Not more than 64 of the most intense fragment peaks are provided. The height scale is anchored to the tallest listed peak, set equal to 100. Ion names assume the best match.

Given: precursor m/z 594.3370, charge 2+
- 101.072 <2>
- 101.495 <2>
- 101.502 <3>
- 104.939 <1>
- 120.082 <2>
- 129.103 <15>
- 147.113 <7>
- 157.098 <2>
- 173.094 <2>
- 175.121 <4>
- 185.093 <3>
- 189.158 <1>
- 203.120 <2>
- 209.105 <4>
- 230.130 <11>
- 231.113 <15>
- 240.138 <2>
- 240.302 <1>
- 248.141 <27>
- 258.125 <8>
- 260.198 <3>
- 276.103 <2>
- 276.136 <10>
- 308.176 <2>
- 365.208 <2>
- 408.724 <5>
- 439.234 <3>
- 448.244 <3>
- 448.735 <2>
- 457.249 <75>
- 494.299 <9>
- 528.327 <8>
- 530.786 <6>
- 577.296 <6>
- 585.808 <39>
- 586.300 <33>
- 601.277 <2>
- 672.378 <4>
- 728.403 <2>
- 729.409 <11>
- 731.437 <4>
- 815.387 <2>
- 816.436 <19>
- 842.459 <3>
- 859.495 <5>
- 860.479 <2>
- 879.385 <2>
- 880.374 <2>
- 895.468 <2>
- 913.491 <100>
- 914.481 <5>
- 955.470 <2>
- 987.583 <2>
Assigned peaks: 101.072 imm(Q); 129.103 y(1)-H2O; 147.113 y(1); 173.094 a(2); 260.198 y(2); 439.234 b(4)-H2O; 457.249 b(4); 494.299 y(9)(2+); 731.437 y(7); 842.459 y(8)-NH3; 859.495 y(8); 987.583 y(9)
Putative peptide: AEKQGDTVVIK (98%)
Molecular formula: C51H90N14O18; Theoretical neutral mass: 1186.6558 Da; Precursor error: +3.1 ppm; Bond coverage: 5 of 10; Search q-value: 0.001; Protein: Beta-Ala-Xaa dipeptidase (DEACI_2857, A0A8S0WPU6); Position in protein: 244-254; Precursor neutral mass: 1186.659 Da; Order not shown by the fragments: A1-E2, G5-V9
Looks chimeric with: QFPSGGSPQKR, charge 2, m/z 594.81; its peaks: 175.121 y(1); 276.136 b(2); 528.327 y(4); 729.409 y(7); 816.436 y(8); 913.491 y(9)

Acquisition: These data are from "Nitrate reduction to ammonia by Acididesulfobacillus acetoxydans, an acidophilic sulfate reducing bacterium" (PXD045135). Sample origin: Acididesulfobacillus acetoxydans. The digest was prepared with trypsin. Note that the data were acquired on Orbitrap Exploris 480 with HCD fragmentation.